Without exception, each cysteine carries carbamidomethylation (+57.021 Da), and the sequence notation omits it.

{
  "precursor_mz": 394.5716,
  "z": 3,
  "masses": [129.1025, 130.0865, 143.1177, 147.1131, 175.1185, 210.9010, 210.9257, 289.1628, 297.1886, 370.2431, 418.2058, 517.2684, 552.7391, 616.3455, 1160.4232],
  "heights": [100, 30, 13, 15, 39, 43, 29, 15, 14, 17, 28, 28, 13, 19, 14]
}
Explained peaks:
y1: 175.12
y2: 289.16
y3: 418.21
y4: 517.27
y5: 616.35
b3: 370.24
Candidate: LKQPVVVENR
Confidence in the match: firm
Other contenders: none
Modifications: none; Calculated monoisotopic mass: 1180.6928 Da; Bond coverage: 6 of 9; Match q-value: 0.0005; Measured neutral mass: 1180.693 Da; Stretches of unproven order: L1-Q3, P4-V5

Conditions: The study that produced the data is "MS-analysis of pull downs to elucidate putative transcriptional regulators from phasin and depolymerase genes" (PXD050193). This one is from Cupriavidus necator H16. Conditions of this sample: strain: Re2058/pCB113 (derived from H16); material: promoter pull-down eluate from crude protein extract; medium: mineral salts medium with canola oil and urea; treatment: promoter DNA pull-down. Proteolysis was carried out with trypsin. Measured on Q Exactive HF. The peak lists were processed by MaxQuant, which moves fragments of known charge to their 1+ m/z.